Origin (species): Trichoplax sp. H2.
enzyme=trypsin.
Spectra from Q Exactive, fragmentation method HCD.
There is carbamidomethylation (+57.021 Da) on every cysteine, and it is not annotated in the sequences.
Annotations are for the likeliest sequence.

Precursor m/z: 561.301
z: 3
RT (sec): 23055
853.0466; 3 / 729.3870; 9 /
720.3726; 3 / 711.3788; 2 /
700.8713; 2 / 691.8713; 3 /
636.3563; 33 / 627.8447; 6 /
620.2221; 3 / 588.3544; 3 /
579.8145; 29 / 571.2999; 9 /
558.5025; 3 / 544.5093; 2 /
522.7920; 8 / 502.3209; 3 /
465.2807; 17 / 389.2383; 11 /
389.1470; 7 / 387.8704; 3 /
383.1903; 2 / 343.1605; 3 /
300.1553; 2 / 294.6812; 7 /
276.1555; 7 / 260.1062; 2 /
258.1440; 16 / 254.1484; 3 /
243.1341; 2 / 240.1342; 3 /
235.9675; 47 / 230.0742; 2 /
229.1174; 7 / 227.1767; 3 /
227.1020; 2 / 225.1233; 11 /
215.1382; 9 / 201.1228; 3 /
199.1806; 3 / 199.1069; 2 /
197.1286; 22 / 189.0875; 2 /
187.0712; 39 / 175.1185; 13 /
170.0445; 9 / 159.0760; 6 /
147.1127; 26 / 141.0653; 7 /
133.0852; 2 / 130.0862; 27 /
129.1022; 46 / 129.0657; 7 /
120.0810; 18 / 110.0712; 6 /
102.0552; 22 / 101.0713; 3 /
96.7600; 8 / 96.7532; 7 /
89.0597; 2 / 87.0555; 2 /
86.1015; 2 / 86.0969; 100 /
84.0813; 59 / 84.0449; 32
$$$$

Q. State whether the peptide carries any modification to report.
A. Yes. Reportable: cyclisation to pyroglutamate on the N-terminus.

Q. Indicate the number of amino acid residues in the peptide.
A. 14 amino acid residues.

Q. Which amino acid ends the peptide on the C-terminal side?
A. It is arginine (R).

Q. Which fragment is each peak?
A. 175.12 = y1; 588.35 = y4; 294.68 = y4++; 465.28 = y7++; 522.79 = y8++; 579.81 = y9++; 636.36 = y10++; 700.87 = y11++; 729.39 = y12++; 225.12 = b2; 571.30 = y9-NH3++; 627.84 = y10-NH3++; 691.87 = y11-H2O++; 720.37 = y12-H2O++; 84.04 = a1; 197.13 = a2; 254.15 = a3; 159.08 = internal GE-CO; 187.07 = internal GE; 199.18 = internal LL-CO; 201.12 = internal DL-CO; 215.14 = internal EI-CO; 227.18 = internal LL; 229.12 = internal DL; 230.07 = internal ND; 240.13 = internal EK-H2O; 243.13 = internal EI; 258.14 = internal EK; 300.16 = internal LGE; 343.16 = internal IND; 84.08 = immonium K-NH3; 86.10 = immonium L/I; 87.06 = immonium N; 101.07 = immonium Q; 102.06 = immonium E

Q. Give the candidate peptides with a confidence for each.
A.
- [Gln->pyro-Glu]-QLGEINDLLDEKRR: near certain, 99%

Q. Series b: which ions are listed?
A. b2.